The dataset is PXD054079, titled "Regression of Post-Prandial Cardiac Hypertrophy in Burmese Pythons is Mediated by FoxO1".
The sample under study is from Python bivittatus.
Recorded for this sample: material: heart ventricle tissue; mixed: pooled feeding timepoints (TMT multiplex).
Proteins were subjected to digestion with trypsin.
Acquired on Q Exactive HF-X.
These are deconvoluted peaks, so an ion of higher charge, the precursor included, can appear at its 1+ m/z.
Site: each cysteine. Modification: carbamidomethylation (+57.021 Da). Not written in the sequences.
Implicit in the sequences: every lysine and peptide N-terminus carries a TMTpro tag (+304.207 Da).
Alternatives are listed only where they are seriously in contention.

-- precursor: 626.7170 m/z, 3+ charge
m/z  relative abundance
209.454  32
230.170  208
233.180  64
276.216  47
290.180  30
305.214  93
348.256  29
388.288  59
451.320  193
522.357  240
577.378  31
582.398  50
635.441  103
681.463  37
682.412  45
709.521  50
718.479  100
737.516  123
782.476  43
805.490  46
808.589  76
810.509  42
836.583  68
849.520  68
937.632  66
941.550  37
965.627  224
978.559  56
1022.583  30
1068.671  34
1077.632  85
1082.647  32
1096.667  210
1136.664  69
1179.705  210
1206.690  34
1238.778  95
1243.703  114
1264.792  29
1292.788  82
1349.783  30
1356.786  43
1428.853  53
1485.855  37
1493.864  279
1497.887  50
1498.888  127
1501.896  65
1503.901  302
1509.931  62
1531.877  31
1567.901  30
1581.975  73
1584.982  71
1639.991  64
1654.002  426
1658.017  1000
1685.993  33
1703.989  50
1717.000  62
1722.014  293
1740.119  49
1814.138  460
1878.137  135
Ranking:
#1 KVEMM(ox)IAK (0.99)
Precursor error: -0.4 ppm; Cleavages seen: 7 of 7; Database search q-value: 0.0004; From protein: Aspartate aminotransferase (GOT1, A0A9F2N4W2); Location: 58-65; Species: Python bivittatus; Neutral mass: 1877.129 Da; Stretches of unproven order: none
Peaks accounted for: {"522.357": "y2", "965.627": "b3", "1179.705": "b5-CH4SO", "1096.667": "b4", "451.320": "y1", "1878.137": "p", "737.516": "b1", "1243.703": "b5", "635.441": "y3", "718.479": "y4-CH4SO", "305.214": "cleaved tag", "1077.632": "y7-CH4SO", "1292.788": "b6-CH4SO", "808.589": "a2", "849.520": "y5-CH4SO", "836.583": "b2", "937.632": "a3", "978.559": "y6-CH4SO", "709.521": "a1", "1356.786": "b6", "782.476": "y4", "1068.671": "a4"}